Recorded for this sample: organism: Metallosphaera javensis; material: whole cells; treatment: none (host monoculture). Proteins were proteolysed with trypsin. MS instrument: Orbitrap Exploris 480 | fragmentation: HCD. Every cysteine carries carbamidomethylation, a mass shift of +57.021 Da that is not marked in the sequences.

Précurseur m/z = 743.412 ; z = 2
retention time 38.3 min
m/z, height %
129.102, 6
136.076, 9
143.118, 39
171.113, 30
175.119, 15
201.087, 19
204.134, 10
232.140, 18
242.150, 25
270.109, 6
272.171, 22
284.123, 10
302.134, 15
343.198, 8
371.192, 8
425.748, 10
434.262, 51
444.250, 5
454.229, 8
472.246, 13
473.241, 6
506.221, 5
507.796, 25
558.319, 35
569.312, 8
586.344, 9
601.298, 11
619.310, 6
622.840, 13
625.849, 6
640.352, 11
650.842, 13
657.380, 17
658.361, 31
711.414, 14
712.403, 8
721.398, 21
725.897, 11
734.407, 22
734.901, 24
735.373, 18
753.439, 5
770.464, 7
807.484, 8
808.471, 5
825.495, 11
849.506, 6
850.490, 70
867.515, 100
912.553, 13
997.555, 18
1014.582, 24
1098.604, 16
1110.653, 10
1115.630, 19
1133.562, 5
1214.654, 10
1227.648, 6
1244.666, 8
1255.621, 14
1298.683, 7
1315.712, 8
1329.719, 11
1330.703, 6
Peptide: GIAETFPIAGTRPR (0.99)
Mods: none
Monoisotopic mass: 1484.8100 Da
Cleavages seen: 10 of 13
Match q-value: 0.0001
Observed mass: 1484.809 Da
Assigned peaks:
- 143.118: a2
- 171.113: b2
- 175.119: y1
- 201.087: int. AE
- 242.150: b3
- 272.171: y2
- 284.123: int. AET-H2O
- 302.134: int. AET
- 343.198: a4
- 371.192: b4
- 425.748: y8-NH3++
- 434.262: y8++
- 454.229: b5-H2O
- 507.796: y9++
- 558.319: y10++
- 569.312: y5-NH3
- 586.344: y5
- 601.298: b6-H2O
- 619.310: b6
- 622.840: y11++
- 640.352: y6-NH3
- 657.380: y6
- 658.361: y12++
- 734.407: parent-H2O++
- 734.901: parent-NH3++
- 753.439: y7-NH3
- 770.464: y7
- 849.506: y8-H2O
- 850.490: y8-NH3
- 867.515: y8
- 997.555: y9-NH3
- 1014.582: y9
- 1098.604: y10-NH3
- 1115.630: y10
- 1214.654: b12
- 1227.648: y11-NH3
- 1244.666: y11
- 1298.683: y12-NH3
- 1315.712: y12